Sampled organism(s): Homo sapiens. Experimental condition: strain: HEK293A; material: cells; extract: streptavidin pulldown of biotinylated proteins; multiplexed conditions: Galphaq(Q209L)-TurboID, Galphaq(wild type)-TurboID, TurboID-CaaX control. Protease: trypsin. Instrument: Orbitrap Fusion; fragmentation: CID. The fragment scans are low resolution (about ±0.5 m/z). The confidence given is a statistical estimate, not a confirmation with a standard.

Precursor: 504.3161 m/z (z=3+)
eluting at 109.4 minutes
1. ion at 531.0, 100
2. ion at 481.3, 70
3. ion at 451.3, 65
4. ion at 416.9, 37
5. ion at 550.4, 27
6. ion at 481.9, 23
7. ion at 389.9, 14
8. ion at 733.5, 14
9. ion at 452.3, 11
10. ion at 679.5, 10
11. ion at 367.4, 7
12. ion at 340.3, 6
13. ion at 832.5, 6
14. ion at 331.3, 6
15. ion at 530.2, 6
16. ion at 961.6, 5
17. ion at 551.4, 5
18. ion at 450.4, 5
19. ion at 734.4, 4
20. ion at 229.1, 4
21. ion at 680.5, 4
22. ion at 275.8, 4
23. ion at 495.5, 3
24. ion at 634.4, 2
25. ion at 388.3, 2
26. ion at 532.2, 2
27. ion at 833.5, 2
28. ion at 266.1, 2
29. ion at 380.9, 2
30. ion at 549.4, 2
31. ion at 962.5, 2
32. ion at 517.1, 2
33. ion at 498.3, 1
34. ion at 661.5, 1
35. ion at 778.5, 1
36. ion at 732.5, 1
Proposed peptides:
* [TMTpro]-SELVVEVK[TMTpro] (99%)
Mods: a TMTpro tag on the N-terminus and a TMTpro tag on K8; Cleavages seen: 5 of 7; Neutral mass: 1509.926 Da
Assignments:
1. ion at 531.0, 100 "b7 2+"
2. ion at 481.3, 70 "b6 2+"
3. ion at 451.3, 65 "y1"
4. ion at 416.9, 37 "b5 2+"
5. ion at 550.4, 27 "y2"
6. ion at 481.9, 23 "n/a"
7. ion at 389.9, 14 "y4 2+"
8. ion at 733.5, 14 "b4"
9. ion at 452.3, 11 "y1 13C"
10. ion at 679.5, 10 "y3"
11. ion at 367.4, 7 "b4 2+"
12. ion at 340.3, 6 "y3 2+"
13. ion at 832.5, 6 "b5"
14. ion at 331.3, 6 "n/a"
15. ion at 530.2, 6 "n/a"
16. ion at 961.6, 5 "b6"
17. ion at 551.4, 5 "n/a"
18. ion at 450.4, 5 "n/a"
19. ion at 734.4, 4 "b4 13C"
20. ion at 229.1, 4 "n/a"
21. ion at 680.5, 4 "y3 13C"
22. ion at 275.8, 4 "y2 2+"
23. ion at 495.5, 3 "n/a"
24. ion at 634.4, 2 "b3"
25. ion at 388.3, 2 "n/a"
26. ion at 532.2, 2 "n/a"
27. ion at 833.5, 2 "b5 13C"
28. ion at 266.1, 2 "n/a"
29. ion at 380.9, 2 "y4-H2O 2+"
30. ion at 549.4, 2 "n/a"
31. ion at 962.5, 2 "b6 13C"
32. ion at 517.1, 2 "n/a"
33. ion at 498.3, 1 "n/a"
34. ion at 661.5, 1 "n/a"
35. ion at 778.5, 1 "y4"
36. ion at 732.5, 1 "n/a"